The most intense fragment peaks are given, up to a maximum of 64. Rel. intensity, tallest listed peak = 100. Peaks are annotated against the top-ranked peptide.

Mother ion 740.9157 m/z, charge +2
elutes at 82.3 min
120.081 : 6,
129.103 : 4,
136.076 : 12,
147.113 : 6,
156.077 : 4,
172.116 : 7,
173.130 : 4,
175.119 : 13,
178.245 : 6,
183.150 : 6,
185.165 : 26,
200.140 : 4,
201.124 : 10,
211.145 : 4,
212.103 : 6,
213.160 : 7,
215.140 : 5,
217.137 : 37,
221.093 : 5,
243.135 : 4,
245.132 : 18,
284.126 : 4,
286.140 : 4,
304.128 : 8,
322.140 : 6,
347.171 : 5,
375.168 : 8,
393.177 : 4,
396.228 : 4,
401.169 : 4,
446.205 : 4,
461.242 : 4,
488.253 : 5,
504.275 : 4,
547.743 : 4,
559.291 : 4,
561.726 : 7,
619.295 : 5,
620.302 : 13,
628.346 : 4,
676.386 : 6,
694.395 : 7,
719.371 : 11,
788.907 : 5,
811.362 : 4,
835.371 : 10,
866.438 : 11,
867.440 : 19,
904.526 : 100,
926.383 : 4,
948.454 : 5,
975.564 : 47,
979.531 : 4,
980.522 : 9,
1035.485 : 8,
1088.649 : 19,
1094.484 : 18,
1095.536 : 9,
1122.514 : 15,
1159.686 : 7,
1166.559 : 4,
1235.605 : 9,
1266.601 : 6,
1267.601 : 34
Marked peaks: immonium Y = 136.076 | y1 = 175.119 | b2 = 221.093 | b3-H2O = 304.128 | b3 = 322.140 | b4-H2O = 375.168 | b4 = 393.177 | b5-H2O = 488.253 | b6-H2O = 559.291 | y6-H2O = 676.386 | y6 = 694.395 | y8 = 904.526 | y9 = 975.564 | y10 = 1088.649 | y11 = 1159.686
Best candidate: YGTALAPIYTLAAR
Confidence in the match: firm
Other candidates: none in contention
Precursor error: +5.6 ppm
Share of listed intensity explained: 38%
Backbone bonds with an ion: 7 of 13
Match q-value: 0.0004
Stretches of unproven order: Y1-G2, P7-I8, Y9-A13
Probably mixed in: MLLSSLTDDELDK [z=2] - y1 = 147.113 | b2 = 245.132 | y5 = 619.295 | y7 = 835.371 | y8 = 948.454 | y9 = 1035.485 | y10 = 1122.514 | y11 = 1235.605

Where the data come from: Organism(s): Moorella thermoacetica ATCC 39073. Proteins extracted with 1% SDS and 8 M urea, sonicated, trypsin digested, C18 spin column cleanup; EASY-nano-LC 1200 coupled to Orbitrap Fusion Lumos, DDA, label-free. The sample: strain: ATCC 39073. Digestion of the proteins employed trypsin. These are HCD spectra acquired on Orbitrap Fusion Lumos.